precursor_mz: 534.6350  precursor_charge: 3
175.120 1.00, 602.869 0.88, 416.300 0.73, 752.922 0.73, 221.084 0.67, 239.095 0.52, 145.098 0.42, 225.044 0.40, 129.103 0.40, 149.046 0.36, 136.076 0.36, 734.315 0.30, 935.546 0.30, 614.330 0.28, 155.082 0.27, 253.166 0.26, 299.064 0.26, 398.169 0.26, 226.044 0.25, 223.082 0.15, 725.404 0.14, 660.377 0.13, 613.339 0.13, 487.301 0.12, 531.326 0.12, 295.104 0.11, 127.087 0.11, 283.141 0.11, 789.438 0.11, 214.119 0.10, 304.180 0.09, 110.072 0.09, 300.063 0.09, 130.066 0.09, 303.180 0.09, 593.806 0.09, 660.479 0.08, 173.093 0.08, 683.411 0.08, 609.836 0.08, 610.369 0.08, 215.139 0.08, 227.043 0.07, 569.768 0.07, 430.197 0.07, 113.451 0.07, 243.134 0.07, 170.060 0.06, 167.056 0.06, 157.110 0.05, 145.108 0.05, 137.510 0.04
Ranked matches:
* PGQDIRPIGHDIKR [99%]
Elemental formula: C69H116N24O20
Calculated monoisotopic mass: 1600.8798 Da
Precursor error: +2.1 ppm
Protein match: Gephyrin (GPHN, Q9NQX3)
Residues: 453-466
Organism: Homo sapiens
Precursor neutral mass: 1600.883 Da
Ion assignments: y1 +R at 175.120 | y3 +IK at 416.300 | y4 +D at 531.326 | y6 +GH at 725.404 | y8 +PI at 935.546 | y10++ +IR at 602.869 | y11++ +D at 660.377 | y13++ +GQ at 752.922 | b2 +PG at 155.082 | b3 +Q at 283.141 | b4 +D at 398.169 | b11++ at 593.806 | y1-H2O at 157.110 | a2 at 127.087 | Imm-H at 110.072

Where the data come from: Organism of origin: Homo sapiens. The digestion used trypsin. Peptides were fragmented with HCD.